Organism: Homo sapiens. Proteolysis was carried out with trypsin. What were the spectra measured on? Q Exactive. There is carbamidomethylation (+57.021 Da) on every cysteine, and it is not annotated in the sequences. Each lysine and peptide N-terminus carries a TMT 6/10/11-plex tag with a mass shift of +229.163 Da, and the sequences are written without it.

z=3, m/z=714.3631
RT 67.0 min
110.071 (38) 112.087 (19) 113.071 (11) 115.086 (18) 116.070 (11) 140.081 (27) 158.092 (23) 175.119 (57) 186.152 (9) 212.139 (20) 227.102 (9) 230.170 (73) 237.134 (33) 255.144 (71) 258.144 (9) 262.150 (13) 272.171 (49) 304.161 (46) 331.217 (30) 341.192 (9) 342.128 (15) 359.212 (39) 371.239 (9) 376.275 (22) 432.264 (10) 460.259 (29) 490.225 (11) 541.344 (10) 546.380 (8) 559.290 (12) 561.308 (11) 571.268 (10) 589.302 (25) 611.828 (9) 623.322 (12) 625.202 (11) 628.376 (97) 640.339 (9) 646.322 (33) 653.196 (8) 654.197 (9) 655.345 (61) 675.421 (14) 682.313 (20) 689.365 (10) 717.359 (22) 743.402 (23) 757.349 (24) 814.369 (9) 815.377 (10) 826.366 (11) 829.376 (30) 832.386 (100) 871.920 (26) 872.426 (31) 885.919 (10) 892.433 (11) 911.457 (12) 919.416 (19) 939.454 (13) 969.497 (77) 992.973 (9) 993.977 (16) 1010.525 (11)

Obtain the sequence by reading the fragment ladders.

The uncharged mass of the precursor at m/z 714.3631 (3+) is 2140.067 Da.

The y-ion series, read from the C-terminus, with a start of 19.018 (water plus a proton):
y1 175.119: +156.101 = R
y2 272.171: +97.052 = P
y3 371.239: +99.068 = V
y5 541.344: +170.105 = a gap (could be A + V, or G + L/I, in either order)
y6 628.376: +87.032 = S
y7 743.402: +115.026 = D
y9 969.497: +226.095 = a gap (could be E + P, in either order)
Gap between the last y ion and the whole peptide (MH+): 1171.58 = an open gap

For the b series, read from the N-terminus and start from a proton (1.007):
b1 359.212: +358.205 = E with the terminal +229.16
b2 460.259: +101.047 = T
b3 589.302: +129.043 = E
b4 646.322: +57.020 = G
b5 717.359: +71.037 = A
b6 832.386: +115.027 = D
b7 919.416: +87.030 = S

Between the cleavages of b 919.416 and y 969.497, by the precursor mass: 253.17 = a gap (could be P + R, in either order)

Sequence with mass gaps: ETEGADS<253.17><226.095>DS<170.105>VPR.

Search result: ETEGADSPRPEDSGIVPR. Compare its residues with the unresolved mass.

PR weighs 253.154, for the gap of 253.17.
PE weighs 226.095, for the gap of 226.095.
GI weighs 170.106, for the gap of 170.105.
Peptide mass: 2140.060 Da (calculated).

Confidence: high
Ion assignments: 175.119 is y1 +R, 272.171 is y2 +P, 371.239 is y3 +V, 541.344 is y5 +GI, 628.376 is y6 +S, 743.402 is y7 +D, 969.497 is y9 +PE, 611.828 is y11²⁺ +PR, 655.345 is y12²⁺ +S, 359.212 is b1 +E, 460.259 is b2 +T, 589.302 is b3 +E, 646.322 is b4 +G, 717.359 is b5 +A, 832.386 is b6 +D, 919.416 is b7 +S, 757.349 is b12²⁺, 829.376 is b14²⁺ +SG, 885.919 is b15²⁺ +I, 158.092 is y1-NH3, 255.144 is y2-NH3, 814.369 is b6-H2O, 331.217 is a1, 432.264 is a2, 561.308 is a3, 689.365 is a5, 227.102 is internal-PE, 258.144 is internal-SGI, 341.192 is internal-SPR, 342.128 is internal-PED, 682.313 is internal-PRPEDS, 112.087 is imm. R-NH3, 230.170 is intact tag